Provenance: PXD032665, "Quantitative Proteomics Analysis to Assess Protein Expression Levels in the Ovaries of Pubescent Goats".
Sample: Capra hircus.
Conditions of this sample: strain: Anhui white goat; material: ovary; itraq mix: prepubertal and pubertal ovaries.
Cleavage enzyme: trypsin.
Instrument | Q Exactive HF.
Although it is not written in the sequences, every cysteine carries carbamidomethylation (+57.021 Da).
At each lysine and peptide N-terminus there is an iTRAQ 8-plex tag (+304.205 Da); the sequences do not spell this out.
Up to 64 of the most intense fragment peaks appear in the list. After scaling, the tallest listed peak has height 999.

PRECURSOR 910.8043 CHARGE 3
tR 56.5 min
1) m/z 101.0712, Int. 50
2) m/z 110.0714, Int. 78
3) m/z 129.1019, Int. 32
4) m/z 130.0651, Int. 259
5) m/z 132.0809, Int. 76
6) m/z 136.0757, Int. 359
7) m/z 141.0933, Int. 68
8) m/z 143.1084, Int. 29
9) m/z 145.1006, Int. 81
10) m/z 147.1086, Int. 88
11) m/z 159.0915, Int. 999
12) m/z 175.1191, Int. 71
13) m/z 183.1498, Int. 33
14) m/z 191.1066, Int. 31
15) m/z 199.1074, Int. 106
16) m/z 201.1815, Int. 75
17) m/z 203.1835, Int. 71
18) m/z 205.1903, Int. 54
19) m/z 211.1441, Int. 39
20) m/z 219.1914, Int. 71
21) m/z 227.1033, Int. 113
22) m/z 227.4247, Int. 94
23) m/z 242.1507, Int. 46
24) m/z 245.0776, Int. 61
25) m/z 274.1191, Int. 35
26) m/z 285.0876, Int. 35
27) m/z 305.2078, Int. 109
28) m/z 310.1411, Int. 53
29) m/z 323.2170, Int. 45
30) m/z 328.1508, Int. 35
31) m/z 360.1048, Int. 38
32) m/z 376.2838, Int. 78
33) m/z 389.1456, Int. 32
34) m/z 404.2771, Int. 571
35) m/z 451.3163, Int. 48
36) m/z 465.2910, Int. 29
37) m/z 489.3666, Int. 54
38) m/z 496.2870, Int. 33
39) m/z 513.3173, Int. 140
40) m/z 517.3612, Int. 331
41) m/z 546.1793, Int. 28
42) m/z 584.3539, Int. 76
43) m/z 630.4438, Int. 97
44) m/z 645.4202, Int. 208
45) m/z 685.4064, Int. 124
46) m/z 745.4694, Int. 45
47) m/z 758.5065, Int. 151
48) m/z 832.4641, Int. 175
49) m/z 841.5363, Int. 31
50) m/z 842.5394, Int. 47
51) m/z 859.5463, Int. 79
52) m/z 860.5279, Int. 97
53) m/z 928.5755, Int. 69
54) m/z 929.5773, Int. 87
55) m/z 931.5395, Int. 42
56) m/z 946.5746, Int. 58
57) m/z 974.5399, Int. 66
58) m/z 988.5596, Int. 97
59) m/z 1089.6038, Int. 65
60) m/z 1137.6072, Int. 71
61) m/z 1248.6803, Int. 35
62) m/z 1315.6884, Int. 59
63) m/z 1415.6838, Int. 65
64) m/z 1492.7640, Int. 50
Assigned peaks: imm Y (136.08) | y1 (175.12) | internal LAG (242.15) | internal PET-18 (310.14) | internal PET (328.15) | a1 (376.28) | b1 (404.28) | a2 (489.37) | y5-17 (496.29) | y5 (513.32) | b2 (517.36) | y6 (584.35) | b3 (630.44) | y7 (685.41) | b4 (745.47) | y8 (832.46) | y9 (931.54) | b7 (974.54) | y10 (988.56) | y11 (1089.60) | b8 (1137.61) | y13 (1315.69) | b10 (1415.68)
Proposed sequence: VLLN(+0.98)DGGYYDPETGVFTAPLAGR (0.98)
Modified residues: deamidation on N4 | Monoisotopic mass: 2729.3855 Da | Mass error: +2.0 ppm | Share of listed intensity explained: 42% | Bonds covered: 15 of 22 | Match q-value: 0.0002 | Precursor neutral mass: 2729.391 Da